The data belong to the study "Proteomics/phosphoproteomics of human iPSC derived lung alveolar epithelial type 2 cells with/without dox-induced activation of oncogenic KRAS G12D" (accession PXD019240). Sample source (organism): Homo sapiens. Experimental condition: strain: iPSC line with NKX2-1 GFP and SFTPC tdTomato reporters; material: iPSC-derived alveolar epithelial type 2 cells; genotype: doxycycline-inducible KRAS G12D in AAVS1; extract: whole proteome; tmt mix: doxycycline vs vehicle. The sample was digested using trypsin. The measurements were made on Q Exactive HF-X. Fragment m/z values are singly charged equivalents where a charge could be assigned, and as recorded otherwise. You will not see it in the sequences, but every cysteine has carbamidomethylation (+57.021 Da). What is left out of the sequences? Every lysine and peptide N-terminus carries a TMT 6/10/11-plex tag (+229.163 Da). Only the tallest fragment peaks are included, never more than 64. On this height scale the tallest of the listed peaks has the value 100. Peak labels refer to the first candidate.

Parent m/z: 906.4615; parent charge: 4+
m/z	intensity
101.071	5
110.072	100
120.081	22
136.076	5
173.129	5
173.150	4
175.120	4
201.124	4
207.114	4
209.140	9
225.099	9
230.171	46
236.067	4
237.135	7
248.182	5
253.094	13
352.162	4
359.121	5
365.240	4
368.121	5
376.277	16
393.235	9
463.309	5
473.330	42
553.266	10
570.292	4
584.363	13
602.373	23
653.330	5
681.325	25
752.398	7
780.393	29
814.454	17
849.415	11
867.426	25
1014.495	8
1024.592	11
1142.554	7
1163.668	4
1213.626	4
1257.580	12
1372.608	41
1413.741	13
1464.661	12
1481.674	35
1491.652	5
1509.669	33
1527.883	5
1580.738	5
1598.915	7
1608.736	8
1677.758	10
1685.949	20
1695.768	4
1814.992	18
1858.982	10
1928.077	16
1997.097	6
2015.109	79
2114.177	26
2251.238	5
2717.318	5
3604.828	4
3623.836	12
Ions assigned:
- immonium Q, 101.071
- immonium H, 110.072
- immonium F, 120.081
- immonium Y, 136.076
- int(SL-CO), 173.129
- int(SL), 201.124
- int(HV-CO), 209.140
- int(DH-CO), 225.099
- cleaved tag, 230.171
- int(HV), 237.135
- int(DH), 253.094
- int(DHV), 352.162
- int(QDD), 359.121
- a1, 365.240
- int(DDH), 368.121
- y1, 376.277
- b1, 393.235
- y2, 473.330
- b2, 553.266
- y3-H2O, 584.363
- y3, 602.373
- a3, 653.330
- b3, 681.325
- a4, 752.398
- b4, 780.393
- y5, 814.454
- b5-H2O, 849.415
- b5, 867.426
- b6, 1014.495
- y7, 1024.592
- b7, 1142.554
- y8-NH3, 1163.668
- b8, 1257.580
- b9, 1372.608
- a10, 1481.674
- b10-H2O, 1491.652
- b10, 1509.669
- y11, 1527.883
- a11, 1580.738
- y12, 1598.915
- b11, 1608.736
- b12-H2O, 1677.758
- y13, 1685.949
- b12, 1695.768
- y14, 1814.992
- y15, 1928.077
- y16-H2O, 1997.097
- y16, 2015.109
- y17, 2114.177
- y18, 2251.238
Peptide: YCQVSFQDDHVSLESAFTVRPLPDEPK [confident]
PTMs: only the fixed ones; Intensity explained: 90%; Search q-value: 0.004; From protein: Structural maintenance of chromosomes flexible hinge domain-containing protein 1 (SMCHD1, A6NHR9); Protein's organism: Homo sapiens; Stretches of unproven order: F17-R20, P21-L22, P23-D24